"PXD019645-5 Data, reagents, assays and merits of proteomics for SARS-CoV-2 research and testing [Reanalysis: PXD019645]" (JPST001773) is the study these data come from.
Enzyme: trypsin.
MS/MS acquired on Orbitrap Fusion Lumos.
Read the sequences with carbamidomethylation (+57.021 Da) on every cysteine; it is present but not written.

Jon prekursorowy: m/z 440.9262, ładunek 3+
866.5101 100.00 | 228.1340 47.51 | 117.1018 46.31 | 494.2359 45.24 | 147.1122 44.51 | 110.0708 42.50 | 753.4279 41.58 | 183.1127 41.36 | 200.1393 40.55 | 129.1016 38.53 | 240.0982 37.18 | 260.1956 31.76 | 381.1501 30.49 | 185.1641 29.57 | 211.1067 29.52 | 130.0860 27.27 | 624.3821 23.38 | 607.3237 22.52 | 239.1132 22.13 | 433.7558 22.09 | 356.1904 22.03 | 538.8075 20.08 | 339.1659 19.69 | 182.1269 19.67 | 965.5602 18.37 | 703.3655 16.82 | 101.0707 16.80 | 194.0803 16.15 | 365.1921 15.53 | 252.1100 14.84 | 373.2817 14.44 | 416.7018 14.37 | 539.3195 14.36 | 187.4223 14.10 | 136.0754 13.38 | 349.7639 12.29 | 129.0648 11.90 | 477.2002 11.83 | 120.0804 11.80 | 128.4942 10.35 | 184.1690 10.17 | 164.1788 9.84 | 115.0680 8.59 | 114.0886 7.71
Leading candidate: VQQVIENHILK
Conf.: secure, 99%
Mods: none; Elemental formula: C59H101N17O17; Theoretical neutral mass: 1319.7561 Da; Precursor mass error: +0.5 ppm; Backbone bonds with an ion: 8 of 10; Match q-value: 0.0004; Order not shown by the fragments: V1-Q2, N7-H8
Explained peaks:
y_1 147.11
y_2 260.20
y_3 373.28
y_5 624.38
y_6 753.43
y_7 866.51
y_7++ 433.76
y_8 965.56
b_2 228.13
b_3 356.19
y_1-H2O 129.10
y_1-NH3 130.09
y_9-NH3++ 538.81
b_2-NH3 211.11
b_3-NH3 339.17
a_2 200.14
internal NH 252.11
internal NHI 365.19
internal ENH 381.15
internal IENH 494.24
Q immonium 101.07
H immonium 110.07